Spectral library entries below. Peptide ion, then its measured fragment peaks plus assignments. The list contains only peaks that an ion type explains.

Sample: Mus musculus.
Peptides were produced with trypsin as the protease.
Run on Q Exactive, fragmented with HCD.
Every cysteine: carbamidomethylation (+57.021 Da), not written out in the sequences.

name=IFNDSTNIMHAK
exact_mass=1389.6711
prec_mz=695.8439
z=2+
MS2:
    110.072:14 "H immonium"
    120.081:71 "F immonium"
    129.103:22 "y1-H2O"
    130.087:8 "y1-NH3"
    147.113:18 "y1"
    200.141:2 "y2-H2O"
    209.104:7 "internal HA"
    218.150:15 "y2"
    230.078:10 "internal ND"
    233.165:100 "a2"
    261.160:36 "b2"
    262.120:11 "internal FN"
    269.107:2 "internal MH"
    317.110:2 "internal NDS"
    340.144:2 "internal MHA"
    355.210:29 "y3"
    375.204:8 "b3"
    377.149:9 "internal FND"
    416.212:2 "internal STNI"
    451.233:2 "y8++"
    473.207:2 "b4-NH3"
    486.251:29 "y4"
    490.231:8 "b4"
    508.747:2 "y9++"
    556.763:2 "y10-H2O++"
    557.257:3 "y10-NH3++"
    565.768:17 "y10++"
    599.335:6 "y5"
    630.789:8 "y11-NH3++"
    639.303:27 "y11++"
    687.327:8 "p-NH3++"
    713.377:11 "y6"
    792.347:3 "b7"
    814.430:20 "y7"
    901.459:38 "y8"
    998.468:3 "y9-H2O"
    1016.488:29 "y9"
    1112.515:2 "y10-H2O"
    1113.509:13 "y10-NH3"
    1130.528:79 "y10"
    1173.533:2 "b10"
How sure: confident, 99%

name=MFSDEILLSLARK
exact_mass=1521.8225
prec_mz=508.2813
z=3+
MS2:
    120.081:63 "F immonium"
    129.102:12 "y1-H2O"
    130.087:5 "y1-NH3"
    147.113:9 "y1"
    173.129:4 "internal LS-CO"
    175.071:3 "internal SD-CO"
    183.113:3 "internal LS-H2O"
    201.123:4 "internal LS"
    203.067:15 "internal SD"
    217.083:4 "internal DE-CO"
    235.108:3 "internal FS"
    243.134:6 "internal EI"
    245.077:12 "internal DE"
    251.122:100 "a2"
    279.115:12 "b2"
    287.689:4 "y5++"
    303.216:3 "y2"
    314.096:3 "internal SDE-H2O"
    332.109:46 "internal SDE"
    344.230:4 "y6++"
    350.136:5 "internal FSD"
    358.161:9 "internal DEI"
    374.251:19 "y3"
    400.771:4 "y7++"
    428.261:3 "internal SLAR"
    445.194:22 "internal SDEI"
    457.313:5 "y8++"
    479.178:10 "internal FSDE"
    487.335:20 "y4"
    512.828:3 "y9-H2O++"
    521.834:9 "y9++"
    574.368:94 "y5"
    579.346:5 "y10++"
    610.216:9 "b5"
    622.865:61 "y11++"
    687.456:81 "y6"
    696.400:34 "y12++"
    723.297:5 "b6"
    800.536:68 "y7"
    913.616:14 "y8"
    1042.660:4 "y9"
    1157.685:4 "y10"
How sure: confident, 99%

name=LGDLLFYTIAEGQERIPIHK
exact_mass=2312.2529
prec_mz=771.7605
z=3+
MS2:
    266.162:13 "y2-H2O"
    284.172:22 "y2"
    286.140:89 "b3"
    371.230:33 "a4"
    399.225:34 "b4"
    480.329:8 "internal RIPI"
    484.314:17 "a5"
    494.309:22 "y4"
    512.310:14 "b5"
    639.353:14 "y11++"
    695.906:10 "y12++"
    746.422:36 "y13++"
    818.953:8 "y14-H2O++"
    827.950:55 "y14++"
    828.452:62 "y14++ M+1"
    892.475:13 "y15-H2O++"
    901.486:100 "y15++"
    958.029:49 "y16++"
    1015.567:14 "b18++"
    1072.094:8 "y18++"
    1077.631:13 "y9"
    1100.599:15 "y19++"
    1277.692:12 "y11"
How sure: confident, 99%